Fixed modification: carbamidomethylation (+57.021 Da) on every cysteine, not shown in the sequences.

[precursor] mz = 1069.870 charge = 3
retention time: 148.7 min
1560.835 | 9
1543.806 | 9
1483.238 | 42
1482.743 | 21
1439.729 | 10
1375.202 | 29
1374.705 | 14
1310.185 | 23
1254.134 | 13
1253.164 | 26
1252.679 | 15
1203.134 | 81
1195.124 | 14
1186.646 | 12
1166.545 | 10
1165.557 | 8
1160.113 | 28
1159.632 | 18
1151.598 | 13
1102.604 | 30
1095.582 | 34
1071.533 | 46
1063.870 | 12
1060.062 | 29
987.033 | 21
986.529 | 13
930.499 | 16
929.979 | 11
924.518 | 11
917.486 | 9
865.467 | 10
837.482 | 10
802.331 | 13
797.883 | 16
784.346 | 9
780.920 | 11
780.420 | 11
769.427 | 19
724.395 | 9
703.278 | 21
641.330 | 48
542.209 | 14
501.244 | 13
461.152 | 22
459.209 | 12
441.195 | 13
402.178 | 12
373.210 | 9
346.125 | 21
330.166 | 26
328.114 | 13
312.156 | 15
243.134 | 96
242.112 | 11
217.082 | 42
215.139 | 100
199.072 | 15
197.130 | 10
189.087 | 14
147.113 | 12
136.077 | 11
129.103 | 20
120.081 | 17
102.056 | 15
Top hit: LESEEDVSQAFLEAVAEEKPHVKPYFSK picked at isotope +1
Est. probability: 0.90
Modified residues: none
Monoisotopic mass: 3205.5819 Da
Matched intensity: 74%
Cleavages seen: 17 of 27
Precursor neutral mass: 3206.588 Da (M+1 peak)
Annotation:
ion	m/z
y1	147.113
y5	641.330
y6	769.427
y9	1102.604
y13^2	780.420
y15^2	865.467
y16^2	929.979
y17^2	986.529
y18^2	1060.062
y19^2	1095.582
y20^2	1159.632
y21^2	1203.134
y22^2	1252.679
y23^2	1310.185
y24^2	1374.705
y26^2	1482.743
b2	243.134
b3	330.166
b4	459.209
b6	703.278
y1-H2O	129.103
b3-H2O	312.156
b4-H2O	441.195
b7-H2O	784.346
a2	215.139
parent-NH3^3	1063.870
int. ES-CO	189.087
int. ES-H2O	199.072
int. ES	217.082
int. ESE-H2O	328.114
int. ESE	346.125
int. SEED	461.152
immonium E	102.056
immonium F	120.081
immonium Y	136.077
y13^2 iso1	780.920
y17^2 iso1	987.033
y24^2 iso1	1375.202
y26^2 iso1	1483.238

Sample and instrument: Source species: Homo sapiens. The sample: material: prostate tissue, formalin-fixed paraffin-embedded; method: Super-SILAC spike-in standard, SAX fractionation, Q Exactive; extract: whole cell protein extract, FASP digest. The peptides result from digestion with trypsin. Fragmentation technique: HCD.